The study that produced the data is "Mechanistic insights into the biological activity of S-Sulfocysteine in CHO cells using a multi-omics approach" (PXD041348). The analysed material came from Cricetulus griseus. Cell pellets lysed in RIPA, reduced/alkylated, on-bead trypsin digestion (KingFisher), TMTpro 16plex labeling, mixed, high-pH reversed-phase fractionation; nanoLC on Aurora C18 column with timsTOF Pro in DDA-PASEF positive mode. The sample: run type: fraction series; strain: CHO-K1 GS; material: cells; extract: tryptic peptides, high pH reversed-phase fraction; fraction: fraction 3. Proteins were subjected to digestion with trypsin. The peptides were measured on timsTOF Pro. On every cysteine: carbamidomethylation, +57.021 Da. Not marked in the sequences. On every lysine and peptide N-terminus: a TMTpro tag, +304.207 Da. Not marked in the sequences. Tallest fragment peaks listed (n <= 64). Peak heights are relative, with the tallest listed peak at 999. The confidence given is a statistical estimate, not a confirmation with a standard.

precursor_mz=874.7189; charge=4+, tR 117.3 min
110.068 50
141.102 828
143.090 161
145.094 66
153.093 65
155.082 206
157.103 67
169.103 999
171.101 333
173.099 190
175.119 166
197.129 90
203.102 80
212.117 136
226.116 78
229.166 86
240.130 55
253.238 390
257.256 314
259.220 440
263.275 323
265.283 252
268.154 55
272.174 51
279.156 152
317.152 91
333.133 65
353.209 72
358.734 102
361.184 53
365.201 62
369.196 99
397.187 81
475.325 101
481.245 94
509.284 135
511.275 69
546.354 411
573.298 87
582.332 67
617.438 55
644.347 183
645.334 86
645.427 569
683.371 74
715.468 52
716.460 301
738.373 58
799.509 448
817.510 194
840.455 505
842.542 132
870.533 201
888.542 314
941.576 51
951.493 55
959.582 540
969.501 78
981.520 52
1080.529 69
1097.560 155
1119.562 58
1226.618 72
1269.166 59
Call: AVAVATAAPATPAAISAATTTSAQQEPVAATEPR
P(correct): 90%
Precursor mass error: -2.2 ppm; Explained intensity: 39%; Backbone bonds with an ion: 14 of 33; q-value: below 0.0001; Order not fixed by the main ion series: A1-V2, P9-Q24, P27-V28, A30-E32
Marked peaks: 175.119 = y1 | 272.174 = y2 | 475.325 = b2 | 546.354 = b3 | 573.298 = y5 | 644.347 = y6 | 645.427 = b4 | 716.460 = b5 | 799.509 = b6-H2O | 817.510 = b6 | 840.455 = y8 | 870.533 = b7-H2O | 888.542 = b7 | 941.576 = b8-H2O | 951.493 = y9-H2O | 959.582 = b8 | 969.501 = y9 | 1080.529 = y10-NH3 | 1097.560 = y10 | 1269.166 = y26^2